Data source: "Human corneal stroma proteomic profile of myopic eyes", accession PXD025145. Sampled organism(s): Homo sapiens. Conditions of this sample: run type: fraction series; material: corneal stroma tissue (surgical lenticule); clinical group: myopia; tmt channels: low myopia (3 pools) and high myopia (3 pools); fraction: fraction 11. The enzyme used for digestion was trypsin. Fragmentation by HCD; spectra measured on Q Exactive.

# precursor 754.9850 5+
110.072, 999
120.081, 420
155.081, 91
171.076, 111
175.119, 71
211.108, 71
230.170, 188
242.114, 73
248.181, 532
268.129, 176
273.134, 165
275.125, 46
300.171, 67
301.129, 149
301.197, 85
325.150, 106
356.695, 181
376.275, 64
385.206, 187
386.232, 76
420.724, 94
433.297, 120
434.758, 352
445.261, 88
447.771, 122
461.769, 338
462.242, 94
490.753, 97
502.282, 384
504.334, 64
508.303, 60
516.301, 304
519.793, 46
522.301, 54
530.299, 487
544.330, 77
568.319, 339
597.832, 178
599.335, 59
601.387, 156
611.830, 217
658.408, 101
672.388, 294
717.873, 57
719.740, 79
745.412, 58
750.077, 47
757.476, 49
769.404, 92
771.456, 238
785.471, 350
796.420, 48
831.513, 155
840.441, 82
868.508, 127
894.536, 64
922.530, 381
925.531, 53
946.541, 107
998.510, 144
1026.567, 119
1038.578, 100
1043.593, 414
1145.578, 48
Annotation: 376.275: y1 +K(tmt) | 433.297: y2 +G | 504.334: y3 +A | 601.387: y4 +P | 301.197: y4^2 | 658.408: y5 +G | 771.456: y6 +P(ox) | 386.232: y6^2 | 868.508: y7 +P | 434.758: y7^2 | 925.531: y8 +G | 1038.578: y9 +P(ox) | 519.793: y9^2 | 568.319: y10^2 +P | 242.114: internal GPS | 268.129: internal GPP(ox) | 325.150: internal GGPP(ox) | 120.081: immonium F | 230.170: tag ion
Top candidate: (tmt)-GDGGPP(ox)GMTGFPGAAGRTGPPGPSGISGPP(ox)GPP(ox)GPAGK(tmt) [0.10]; (tmt)-GDGGPPGMTGFP(ox)GAAGRTGPPGPSGISGPP(ox)GPP(ox)GPAGK(tmt) [0.10]; (tmt)-GDGGPPGMTGFPGAAGRTGPP(ox)GPSGISGPP(ox)GPP(ox)GPAGK(tmt) [0.10]; (tmt)-GDGGPPGM(ox)TGFPGAAGRTGPPGPSGISGPP(ox)GPP(ox)GPAGK(tmt) [0.05]
Positional isomers that this scan does not fully resolve.
Measured neutral mass: 3769.889 Da